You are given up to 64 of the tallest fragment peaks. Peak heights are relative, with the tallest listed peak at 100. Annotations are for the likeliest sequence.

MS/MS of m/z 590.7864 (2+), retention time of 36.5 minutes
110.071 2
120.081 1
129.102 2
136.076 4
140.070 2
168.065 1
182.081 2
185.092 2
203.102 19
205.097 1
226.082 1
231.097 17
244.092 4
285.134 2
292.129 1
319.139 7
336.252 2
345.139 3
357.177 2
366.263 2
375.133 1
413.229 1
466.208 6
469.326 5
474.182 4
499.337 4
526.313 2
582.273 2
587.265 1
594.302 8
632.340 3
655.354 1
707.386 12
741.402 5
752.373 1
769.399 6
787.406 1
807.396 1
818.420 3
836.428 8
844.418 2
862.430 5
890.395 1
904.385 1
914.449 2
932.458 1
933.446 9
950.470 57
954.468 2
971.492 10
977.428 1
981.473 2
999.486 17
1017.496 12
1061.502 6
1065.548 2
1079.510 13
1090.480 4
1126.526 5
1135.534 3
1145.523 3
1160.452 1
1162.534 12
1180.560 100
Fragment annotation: y1 182.081 | y2 319.139 | y3 466.208 | y4 594.302 | y5 707.386 | y6 836.428 | y7 950.470 | y8 1079.510 | b2 231.097 | b3 345.139 | b4 474.182 | b5 587.265 | b7 862.430 | b8 999.486 | y6-H2O 818.420 | y7-H2O 932.458 | y7-NH3 933.446 | y8-H2O 1061.502 | b7-H2O 844.418 | b8-H2O 981.473 | a2 203.102 | a8 971.492 | precursor-NH3^2+ 582.273 | precursor 1180.560 | int. EN-H2O 226.082 | int. EN 244.092 | int. FH 285.134 | int. NEL 357.177 | int. KFH 413.229 | int. LKFH 526.313 | immonium H 110.071 | immonium F 120.081 | immonium Y 136.076
Peptide call: TENELKFHY [99%]
PTMs: none
Calculated mass: 1179.5560 Da
Error: +1.9 ppm
Matched intensity: 79%
Backbone bonds with an ion: 8 of 8
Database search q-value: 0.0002
Protein's organism: Homo sapiens
Observed mass: 1179.558 Da

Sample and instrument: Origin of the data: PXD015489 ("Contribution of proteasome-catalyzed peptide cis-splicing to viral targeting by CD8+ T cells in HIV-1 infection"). The biological source of the sample is Homo sapiens. Sample details: strain: C8166; material: T cell line cells; treatment: HIV-1 IIIB infection; extract: HLA class I-bound peptides (W6/32 immunoprecipitation). Enzyme field: none; sample not digested. Spectra were acquired on Orbitrap Fusion Lumos.